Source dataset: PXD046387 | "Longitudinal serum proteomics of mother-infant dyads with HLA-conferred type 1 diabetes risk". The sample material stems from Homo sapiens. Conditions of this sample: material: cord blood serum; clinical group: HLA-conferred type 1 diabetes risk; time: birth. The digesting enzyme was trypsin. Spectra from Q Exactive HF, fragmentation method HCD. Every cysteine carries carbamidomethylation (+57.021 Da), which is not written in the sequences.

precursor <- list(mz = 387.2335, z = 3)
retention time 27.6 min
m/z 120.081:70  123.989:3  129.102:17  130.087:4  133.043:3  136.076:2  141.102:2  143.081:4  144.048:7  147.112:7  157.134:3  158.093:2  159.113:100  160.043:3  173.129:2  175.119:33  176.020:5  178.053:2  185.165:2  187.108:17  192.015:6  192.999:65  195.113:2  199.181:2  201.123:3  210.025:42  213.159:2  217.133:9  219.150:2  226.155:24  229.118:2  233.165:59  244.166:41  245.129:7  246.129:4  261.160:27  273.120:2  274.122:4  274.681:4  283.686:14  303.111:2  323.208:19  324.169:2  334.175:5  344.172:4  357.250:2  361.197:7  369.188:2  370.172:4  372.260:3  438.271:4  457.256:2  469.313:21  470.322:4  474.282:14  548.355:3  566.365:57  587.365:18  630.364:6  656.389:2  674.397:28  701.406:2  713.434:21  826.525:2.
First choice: SVFLFPPKPK (0.70); or SVFIFPPKPK (0.25)
I/L variants: identical fragment masses.
Peaks accounted for, assuming the first: y1 +K 147.112, y2 +P 244.166, y3 +K 372.260, y4 +P 469.313, y5 +P 566.365, y5²⁺ 283.686, y6 +F 713.434, y7 +L 826.525, b2 +SV 187.108, b3 +F 334.175, y1-H2O 129.102, y1-NH3 130.087, y2-H2O 226.155, a2 159.113, int PP 195.113, int FP-CO 217.133, int FL-CO 233.165, int FP 245.129, int FL 261.160, int PPK 323.208, imm(F) 120.081